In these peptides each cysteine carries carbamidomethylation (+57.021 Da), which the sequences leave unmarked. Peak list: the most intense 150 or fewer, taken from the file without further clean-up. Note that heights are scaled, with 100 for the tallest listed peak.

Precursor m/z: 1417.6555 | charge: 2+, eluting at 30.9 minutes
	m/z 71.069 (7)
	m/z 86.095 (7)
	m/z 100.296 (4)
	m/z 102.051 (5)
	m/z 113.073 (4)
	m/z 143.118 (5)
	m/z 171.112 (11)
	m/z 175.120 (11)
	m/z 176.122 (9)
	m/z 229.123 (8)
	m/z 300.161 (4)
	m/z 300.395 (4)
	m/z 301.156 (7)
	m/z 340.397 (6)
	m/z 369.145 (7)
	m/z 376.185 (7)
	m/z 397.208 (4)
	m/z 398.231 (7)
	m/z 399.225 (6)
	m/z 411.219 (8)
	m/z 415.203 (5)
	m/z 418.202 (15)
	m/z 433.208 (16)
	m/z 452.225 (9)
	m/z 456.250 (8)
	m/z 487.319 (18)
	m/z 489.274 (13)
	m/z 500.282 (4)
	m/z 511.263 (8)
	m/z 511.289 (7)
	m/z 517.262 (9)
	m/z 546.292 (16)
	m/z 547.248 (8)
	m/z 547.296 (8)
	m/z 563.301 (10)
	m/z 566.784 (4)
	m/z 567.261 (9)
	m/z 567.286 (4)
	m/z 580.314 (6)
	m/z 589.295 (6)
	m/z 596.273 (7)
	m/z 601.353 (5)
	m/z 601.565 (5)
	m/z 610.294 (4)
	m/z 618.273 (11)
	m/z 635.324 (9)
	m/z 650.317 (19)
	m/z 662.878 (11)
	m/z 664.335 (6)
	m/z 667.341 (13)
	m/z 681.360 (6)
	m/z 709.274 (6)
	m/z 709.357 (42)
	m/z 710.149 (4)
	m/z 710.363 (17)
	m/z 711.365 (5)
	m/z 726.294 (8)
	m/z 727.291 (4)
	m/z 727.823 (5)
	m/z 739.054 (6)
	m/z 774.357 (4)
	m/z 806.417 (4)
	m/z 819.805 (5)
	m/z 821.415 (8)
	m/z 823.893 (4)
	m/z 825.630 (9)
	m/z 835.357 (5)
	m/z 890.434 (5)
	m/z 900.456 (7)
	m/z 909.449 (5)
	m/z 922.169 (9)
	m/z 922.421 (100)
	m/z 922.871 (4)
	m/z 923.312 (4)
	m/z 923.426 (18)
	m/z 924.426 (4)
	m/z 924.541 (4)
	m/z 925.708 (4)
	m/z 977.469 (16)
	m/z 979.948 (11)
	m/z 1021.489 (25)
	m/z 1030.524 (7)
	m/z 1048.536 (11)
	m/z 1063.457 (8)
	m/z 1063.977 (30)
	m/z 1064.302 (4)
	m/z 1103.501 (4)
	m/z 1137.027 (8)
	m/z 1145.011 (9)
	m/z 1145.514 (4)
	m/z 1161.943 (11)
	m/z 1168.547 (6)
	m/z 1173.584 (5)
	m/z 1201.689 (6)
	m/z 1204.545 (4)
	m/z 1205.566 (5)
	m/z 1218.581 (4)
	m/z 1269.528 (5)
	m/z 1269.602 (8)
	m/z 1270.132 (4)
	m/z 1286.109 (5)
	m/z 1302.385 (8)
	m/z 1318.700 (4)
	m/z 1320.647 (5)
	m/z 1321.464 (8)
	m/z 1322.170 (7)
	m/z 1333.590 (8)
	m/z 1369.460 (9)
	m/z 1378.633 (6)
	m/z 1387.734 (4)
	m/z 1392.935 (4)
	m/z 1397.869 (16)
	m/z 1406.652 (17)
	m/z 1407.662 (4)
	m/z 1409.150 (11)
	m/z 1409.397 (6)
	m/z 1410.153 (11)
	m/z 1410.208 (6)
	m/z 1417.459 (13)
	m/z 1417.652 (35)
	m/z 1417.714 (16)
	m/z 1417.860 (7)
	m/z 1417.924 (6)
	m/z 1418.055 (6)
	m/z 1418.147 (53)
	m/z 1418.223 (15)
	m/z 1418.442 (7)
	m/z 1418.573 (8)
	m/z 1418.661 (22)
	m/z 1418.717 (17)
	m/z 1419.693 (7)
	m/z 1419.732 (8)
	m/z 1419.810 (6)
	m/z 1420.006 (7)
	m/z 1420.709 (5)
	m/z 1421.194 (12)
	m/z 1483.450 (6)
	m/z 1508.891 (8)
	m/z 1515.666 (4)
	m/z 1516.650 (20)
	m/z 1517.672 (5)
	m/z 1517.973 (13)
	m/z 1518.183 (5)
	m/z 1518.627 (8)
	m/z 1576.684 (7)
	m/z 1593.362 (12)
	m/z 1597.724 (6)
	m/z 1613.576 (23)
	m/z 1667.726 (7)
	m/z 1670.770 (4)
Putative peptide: GLEVFYPELGNVGCMFVPVCNNYR - almost certain, 99%
Mass error: -2.2 ppm | Backbone bonds with an ion: 13 of 23 | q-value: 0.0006 | Protein match: Phosphatidylethanolamine binding protein 4 (PEBP4, A0A9L0T910) | Protein's organism: Equus caballus | Residues whose order the peaks leave open: G1-L2, E3-V4, E8-L9, G10-V12, G13-M15, P18-V19, C20-N21, N22-Y23
Identified fragments:
  86.095 Imm-L/I
  143.118 a2
  171.112 b2
  175.120 y1
  376.185 int EVF
  397.208 int PELG
  399.225 b4
  452.225 y3
  489.274 int LEVF
  546.292 b5
  547.296 b5 isotope
  681.360 a6
  709.274 y5-NH3
  709.357 b6
  710.363 b6 isotope
  711.365 b6 2nd isotope
  726.294 y5
  727.291 y5 isotope
  806.417 b7
  922.421 y7
  923.426 y7 isotope
  924.426 y7 2nd isotope
  1021.489 y8
  1030.524 b9-H2O
  1048.536 b9
  1145.011 y19^2
  1145.514 y19^2 isotope
  1168.547 y9
  1409.150 prec-NH3^2
  1417.652 prec^2
  1516.650 y12

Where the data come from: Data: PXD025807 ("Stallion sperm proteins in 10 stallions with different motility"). In terms of species, the sample is from Equus caballus. Recorded for this sample: material: spermatozoa; method: reversed-phase UHPLC, positive ESI, Q-TOF, auto MS/MS, label-free. Proteins were cut into peptides with trypsin. Fragmentation = CID.